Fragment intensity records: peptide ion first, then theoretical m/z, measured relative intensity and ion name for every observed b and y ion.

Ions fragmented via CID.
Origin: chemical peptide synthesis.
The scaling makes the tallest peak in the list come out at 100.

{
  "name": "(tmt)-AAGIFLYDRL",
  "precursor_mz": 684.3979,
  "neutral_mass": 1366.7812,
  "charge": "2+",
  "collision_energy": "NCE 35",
  "mzs": [288.2030,301.2073,372.2444,403.2299,413.7265,429.2659,470.2686,534.2979,542.3500,566.2933,618.8505,689.4184,802.5024,826.4457,939.5298,965.5658,996.5513,1067.5884,1080.5928],
  "intensities": [40,12,9,3,3,14,1,7,51,12,100,16,41,15,2,15,11,18,73],
  "label": ["y2","b1","b2","y3","y6++","b3","y7++","y9++","b4","y4","b9++","b5","b6","y6","y7","b7","y8","y9","b8"]
}

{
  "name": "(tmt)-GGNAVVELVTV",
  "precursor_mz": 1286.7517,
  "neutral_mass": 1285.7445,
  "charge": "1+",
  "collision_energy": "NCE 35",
  "mzs": [458.2561,529.2932,628.3616,727.4300,856.4726,969.5566,1068.6251,1169.6727],
  "intensities": [3,7,17,18,38,63,100,32],
  "label": ["b3","b4","b5","b6","b7","b8","b9","b10"]
}

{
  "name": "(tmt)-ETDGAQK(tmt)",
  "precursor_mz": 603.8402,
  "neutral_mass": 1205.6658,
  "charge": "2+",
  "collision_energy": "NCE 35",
  "mzs": [359.2128,376.2757,460.2605,504.3343,575.3714,632.3929,703.3460,747.4199,831.4046,848.4675],
  "intensities": [14,23,5,9,93,100,11,8,10,18],
  "label": ["b1","y1","b2","y2","y3","y4","b5","y5","b6","y6"]
}

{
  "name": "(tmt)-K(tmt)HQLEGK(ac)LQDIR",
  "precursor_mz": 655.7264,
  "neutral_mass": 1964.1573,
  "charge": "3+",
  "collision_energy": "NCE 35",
  "mzs": [288.2030,362.7471,426.7764,483.3185,547.8398,576.3505,587.4281,644.3726,661.4033,717.9453,724.4870,781.9746,839.4880,871.4996,896.0301,1000.5422,1113.6262],
  "intensities": [23,2,4,2,5,2,2,2,7,7,2,6,100,3,2,2,1],
  "label": ["y2","b2++","b3++","b4++","b5++","b6++","b1","y5","b7++","b8++","b2","b9++","b10++","y7","b11++","y8","y9"]
}

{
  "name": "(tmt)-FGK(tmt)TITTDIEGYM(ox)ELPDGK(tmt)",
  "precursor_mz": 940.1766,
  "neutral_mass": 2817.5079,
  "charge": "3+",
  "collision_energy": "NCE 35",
  "mzs": [376.2757,377.2386,396.2626,433.2972,434.2601,503.3285,548.3242,553.8524,604.3762,627.8155,645.3769,661.8896,718.4317,748.8788,758.4610,782.9530,791.5180,806.3923,811.4637,856.9161,887.5035,892.5657,892.9954,907.4400,966.5131,1005.6497,1014.5059,1031.0344,1034.5389,1087.5764,1136.1028,1193.6162,1197.6023,1207.7451,1221.6455,1254.6238,1322.7720,1383.6664,1435.8561,1496.7504,1564.8987,1621.9202,1784.9835,1813.8727],
  "intensities": [6,2,1,45,2,2,3,4,3,2,100,49,19,2,18,41,4,2,17,5,19,10,32,38,24,5,1,57,9,100,3,41,3,2,4,15,12,4,3,8,7,1,1,1],
  "label": ["y1","b1","b3++","y2","b2","b5++","y3","b6++","b7++","y9++","y4","b8++","b9++","y11++","y5","b10++","b3","y12++","b11++","y13++","y6","b4","b12++","y14++","b13++","b5","y16++","b14++","y7","b15++","b16++","b17++","y8","b7","y18++","y9","b8","y10","b9","y11","b10","b11","b12","y14"]
}

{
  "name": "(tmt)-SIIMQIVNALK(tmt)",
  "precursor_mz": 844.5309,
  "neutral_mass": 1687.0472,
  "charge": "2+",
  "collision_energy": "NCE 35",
  "mzs": [317.2022,376.2757,430.2863,489.3598,543.3704,560.3969,674.4398,686.4334,773.5082,802.4694,886.5923,915.5535,1014.6509,1128.6648,1145.6914,1199.7019,1258.7754,1312.7860,1371.8595],
  "intensities": [24,42,45,37,68,29,100,3,74,87,37,50,71,21,34,21,34,26,5],
  "label": ["b1","y1","b2","y2","b3","y3","y4","y10++","y5","b5","y6","b6","y7","b8","y8","b9","y9","b10","y10"]
}

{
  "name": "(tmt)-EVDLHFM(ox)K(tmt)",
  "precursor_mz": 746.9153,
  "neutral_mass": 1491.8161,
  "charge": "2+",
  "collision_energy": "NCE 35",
  "mzs": [359.2128,376.2757,458.2812,573.3082,670.3796,686.3922,807.4385,823.4511,920.5225,970.5195],
  "intensities": [20,10,10,100,20,30,10,30,40,20],
  "label": ["b1","y1","b2","b3","y3","b4","y4","b5","y5","b6"]
}

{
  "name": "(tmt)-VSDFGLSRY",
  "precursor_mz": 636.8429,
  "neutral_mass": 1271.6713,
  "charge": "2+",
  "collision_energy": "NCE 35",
  "mzs": [329.2386,416.2707,425.2143,531.2976,546.3060,595.3198,678.3660,735.3875,742.3882,848.4716,857.4152,935.5035,944.4472],
  "intensities": [8,3,2,100,20,2,3,11,98,14,3,6,14],
  "label": ["b1","b2","y3","b3","b8++","y5","b4","b5","y6","b6","y7","b7","y8"]
}

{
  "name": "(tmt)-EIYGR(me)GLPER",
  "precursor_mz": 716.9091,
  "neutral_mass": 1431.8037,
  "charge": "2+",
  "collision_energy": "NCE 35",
  "mzs": [286.1635,304.1616,359.2128,399.7327,401.2143,431.7528,460.2636,472.2969,481.2643,514.2984,516.8056,537.8063,565.3320,571.3198,629.8533,635.3602,692.3817,741.4366,798.4581,862.4984,919.5199,961.5214,1032.6040,1074.6055,1129.6567,1258.6993],
  "intensities": [2,2,23,3,15,3,3,16,3,8,11,63,5,32,94,12,12,1,4,13,5,6,19,8,3,100],
  "label": ["y5++","y2","b1","y7++","y3","b5++","b6++","b2","y8++","y4","b7++","y9++","b8++","y5","b9++","b3","b4","y6","y7","b5","b6","y8","b7","y9","b8","b9"]
}

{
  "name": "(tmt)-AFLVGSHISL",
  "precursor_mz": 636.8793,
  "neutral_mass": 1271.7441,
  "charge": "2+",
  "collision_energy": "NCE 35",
  "mzs": [448.2757,469.2769,471.2740,527.8160,556.3090,561.3598,571.3320,613.3304,660.4282,712.3988,717.4497,804.4817,941.5406],
  "intensities": [7,2,100,78,2,5,43,4,7,1,4,20,7],
  "label": ["b2","y4","b7++","b8++","y5","b3","b9++","y6","b4","y7","b5","b6","b7"]
}

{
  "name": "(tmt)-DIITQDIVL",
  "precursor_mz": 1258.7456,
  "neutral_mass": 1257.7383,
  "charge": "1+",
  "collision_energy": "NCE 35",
  "mzs": [458.2812,571.3653,672.4130,800.4716,914.5557,915.4985,1028.5825,1127.6510],
  "intensities": [5,10,5,9,2,63,68,100],
  "label": ["b2","b3","b4","b5","y8","b6","b7","b8"]
}